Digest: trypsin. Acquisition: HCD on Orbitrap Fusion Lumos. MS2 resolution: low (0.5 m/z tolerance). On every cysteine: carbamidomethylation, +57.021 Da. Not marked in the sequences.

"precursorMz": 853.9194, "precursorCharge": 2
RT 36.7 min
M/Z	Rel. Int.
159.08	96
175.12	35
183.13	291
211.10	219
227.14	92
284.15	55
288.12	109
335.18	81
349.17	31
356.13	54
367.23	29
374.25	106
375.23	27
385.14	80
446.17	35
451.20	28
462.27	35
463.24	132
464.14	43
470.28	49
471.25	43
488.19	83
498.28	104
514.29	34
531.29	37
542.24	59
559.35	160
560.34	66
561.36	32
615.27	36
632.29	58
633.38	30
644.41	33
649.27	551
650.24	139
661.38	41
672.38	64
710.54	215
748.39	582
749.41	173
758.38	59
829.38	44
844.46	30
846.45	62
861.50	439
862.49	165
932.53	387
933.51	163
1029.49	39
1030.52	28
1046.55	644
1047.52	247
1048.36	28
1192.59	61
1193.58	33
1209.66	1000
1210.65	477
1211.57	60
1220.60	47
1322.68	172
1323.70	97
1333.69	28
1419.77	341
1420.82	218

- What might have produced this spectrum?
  {"TGEPIYNAIVWQCR": "99%"}

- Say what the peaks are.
  175.12 -> y1; 335.18 -> y2; 463.24 -> y3; 649.27 -> y4; 748.39 -> y5; 861.50 -> y6; 932.53 -> y7; 1046.55 -> y8; 1209.66 -> y9; 1322.68 -> y10; 1419.77 -> y11; 710.54 -> y11(2+); 288.12 -> b3; 385.14 -> b4; 498.28 -> b5; 661.38 -> b6; 846.45 -> b8; 446.17 -> y3-NH3; 632.29 -> y4-NH3; 844.46 -> y6-NH3; 1029.49 -> y8-NH3; 1192.59 -> y9-NH3; 367.23 -> b4-H2O; 758.38 -> b7-NH3; 829.38 -> b8-NH3; 470.28 -> a5; 464.14 -> y3 iso1; 650.24 -> y4 iso1; 749.41 -> y5 iso1; 862.49 -> y6 iso1; 933.51 -> y7 iso1; 1030.52 -> y8-NH3 iso1; 1047.52 -> y8 iso1; 1193.58 -> y9-NH3 iso1; 1210.65 -> y9 iso1; 1323.70 -> y10 iso1; 1420.82 -> y11 iso1

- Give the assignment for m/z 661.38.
  The peak at m/z 661.38 comes from b6, that is, the first 6 residues (TGEPIY), charge 1+.

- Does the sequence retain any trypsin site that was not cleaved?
  No missed sites.